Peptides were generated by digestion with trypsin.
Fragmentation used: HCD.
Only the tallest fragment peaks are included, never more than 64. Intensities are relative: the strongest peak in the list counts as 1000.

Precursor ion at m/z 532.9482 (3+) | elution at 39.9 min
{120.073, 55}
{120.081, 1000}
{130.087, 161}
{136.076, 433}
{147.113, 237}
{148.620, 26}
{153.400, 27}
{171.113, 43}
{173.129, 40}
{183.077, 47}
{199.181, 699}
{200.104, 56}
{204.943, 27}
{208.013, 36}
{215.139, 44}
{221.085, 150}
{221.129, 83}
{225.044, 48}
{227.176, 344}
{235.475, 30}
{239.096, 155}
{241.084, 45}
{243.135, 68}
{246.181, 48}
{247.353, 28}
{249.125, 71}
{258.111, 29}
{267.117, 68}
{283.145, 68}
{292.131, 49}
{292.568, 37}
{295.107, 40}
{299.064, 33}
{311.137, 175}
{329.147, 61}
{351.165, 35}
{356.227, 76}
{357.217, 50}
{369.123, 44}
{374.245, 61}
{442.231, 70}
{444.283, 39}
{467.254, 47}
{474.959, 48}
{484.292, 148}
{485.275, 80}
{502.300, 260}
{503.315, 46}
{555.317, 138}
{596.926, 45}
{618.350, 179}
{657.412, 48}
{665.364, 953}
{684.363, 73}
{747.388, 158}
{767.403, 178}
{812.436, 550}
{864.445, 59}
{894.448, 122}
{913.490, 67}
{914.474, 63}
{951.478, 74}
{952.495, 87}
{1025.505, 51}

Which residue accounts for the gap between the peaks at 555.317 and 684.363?
Delta = 129.046; match: glutamate (E) (residue mass 129.043).

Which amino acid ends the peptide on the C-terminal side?
Residue: lysine (K).

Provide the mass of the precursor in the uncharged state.
That works out to 1595.823 Da: (m/z − 1.00728) × 3.

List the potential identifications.
ILEAQETFYQQVK
Confidence: 99%
Next best: none

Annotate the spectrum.
120.081 [immonium F], 130.087 [y1-NH3], 136.076 [immonium Y], 147.113 [y1], 199.181 [a2], 200.104 [AQ internal], 215.139 [LE-CO internal], 221.129 [TF-CO internal], 227.176 [b2], 243.135 [LE internal], 246.181 [y2], 249.125 [TF internal], 258.111 [QE internal], 292.131 [YQ internal], 311.137 [EAQ-H2O internal], 329.147 [EAQ internal], 357.217 [y3-NH3], 374.245 [y3], 442.231 [LEAQ internal], 484.292 [y4-H2O], 485.275 [y4-NH3], 502.300 [y4], 555.317 [b5], 665.364 [y5], 684.363 [b6], 767.403 [b7-H2O], 812.436 [y6], 913.490 [y7], 914.474 [b8-H2O], 1025.505 [y8-NH3]

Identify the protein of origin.
TERF1-interacting nuclear factor 2 (TINF2, Q9BSI4), residues 107 to 119.

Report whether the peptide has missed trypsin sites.
No, none.

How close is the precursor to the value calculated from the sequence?
We calculate m/z 532.9471, so the error is +2.0 ppm.

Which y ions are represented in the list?
y1, y2, y3, y4, y5, y6 and y7.